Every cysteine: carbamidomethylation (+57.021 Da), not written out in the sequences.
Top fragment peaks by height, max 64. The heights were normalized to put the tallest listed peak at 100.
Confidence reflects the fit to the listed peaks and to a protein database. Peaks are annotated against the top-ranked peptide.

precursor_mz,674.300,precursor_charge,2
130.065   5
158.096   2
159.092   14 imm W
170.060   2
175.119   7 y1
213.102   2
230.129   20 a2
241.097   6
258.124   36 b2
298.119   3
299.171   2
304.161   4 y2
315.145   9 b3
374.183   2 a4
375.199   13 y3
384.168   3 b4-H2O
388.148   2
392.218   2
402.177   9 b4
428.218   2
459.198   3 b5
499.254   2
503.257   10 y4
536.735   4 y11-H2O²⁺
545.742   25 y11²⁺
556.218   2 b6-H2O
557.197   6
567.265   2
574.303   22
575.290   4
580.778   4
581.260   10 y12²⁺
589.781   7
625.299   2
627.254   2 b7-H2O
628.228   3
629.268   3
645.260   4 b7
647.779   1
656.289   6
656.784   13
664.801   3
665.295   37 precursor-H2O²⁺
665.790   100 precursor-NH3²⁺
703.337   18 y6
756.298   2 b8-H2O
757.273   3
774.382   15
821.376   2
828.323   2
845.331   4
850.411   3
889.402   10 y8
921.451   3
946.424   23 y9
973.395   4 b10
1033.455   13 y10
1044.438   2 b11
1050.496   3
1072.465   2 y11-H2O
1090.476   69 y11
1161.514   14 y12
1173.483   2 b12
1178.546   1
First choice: WAGSGDAEAQAER, 0.99
Formula: C55H82N18O22; Share of listed intensity explained: 77%; Backbone bonds with an ion: 10 of 12

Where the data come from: Conditions of this sample: run type: standard. The technique used to fragment the peptides was HCD. The peptides are synthetic standards.